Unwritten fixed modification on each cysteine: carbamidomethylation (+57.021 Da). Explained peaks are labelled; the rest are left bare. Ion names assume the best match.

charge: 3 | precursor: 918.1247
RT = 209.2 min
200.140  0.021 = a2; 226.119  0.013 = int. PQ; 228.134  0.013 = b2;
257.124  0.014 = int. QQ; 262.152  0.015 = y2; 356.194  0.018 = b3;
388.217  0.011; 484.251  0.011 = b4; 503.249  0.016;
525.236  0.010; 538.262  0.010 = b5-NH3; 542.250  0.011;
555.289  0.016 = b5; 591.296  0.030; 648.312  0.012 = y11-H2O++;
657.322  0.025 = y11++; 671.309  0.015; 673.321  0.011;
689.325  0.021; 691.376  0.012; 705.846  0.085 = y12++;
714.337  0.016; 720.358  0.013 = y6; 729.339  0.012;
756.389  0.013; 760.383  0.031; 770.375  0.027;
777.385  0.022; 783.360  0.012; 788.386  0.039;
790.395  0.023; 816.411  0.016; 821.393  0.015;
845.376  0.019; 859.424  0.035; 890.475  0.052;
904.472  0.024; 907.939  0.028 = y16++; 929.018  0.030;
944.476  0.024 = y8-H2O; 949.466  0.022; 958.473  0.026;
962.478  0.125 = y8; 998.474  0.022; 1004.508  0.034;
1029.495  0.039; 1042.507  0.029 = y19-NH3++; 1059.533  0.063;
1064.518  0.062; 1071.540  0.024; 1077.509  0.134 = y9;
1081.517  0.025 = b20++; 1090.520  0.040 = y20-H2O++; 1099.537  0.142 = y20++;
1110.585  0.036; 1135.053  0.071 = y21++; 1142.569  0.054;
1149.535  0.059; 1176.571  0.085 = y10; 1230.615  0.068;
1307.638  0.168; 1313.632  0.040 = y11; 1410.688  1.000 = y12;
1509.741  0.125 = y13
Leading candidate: NIQQAPQSASAFVPHVDLEELTDSR (near certain)
Mods: none; Formula: C118H186N34O42; Calculated monoisotopic mass: 2751.3464 Da; Error: +2.1 ppm; Share of listed intensity explained: 64%; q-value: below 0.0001; From protein: Uncharacterized protein (BN1205_010920, V4Z739); Position in protein: 844-868

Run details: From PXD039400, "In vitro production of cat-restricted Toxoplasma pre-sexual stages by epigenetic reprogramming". Organisms in this study: Homo sapiens and Toxoplasma gondii RH. Conditions of this sample: strain: RH AP2XII-1 mAID / AP2XI-2 mAID; material: infected human foreskin fibroblast cells; genotype: AP2XII-1 and AP2XI-2 conditional double knockdown (auxin-inducible degron); treatment: indole-3-acetic acid (AP2 depletion); time: 48 h; medium: DMEM with 10% fetal bovine serum. Peptides were generated by digestion with trypsin. Spectrometer: Q Exactive HF.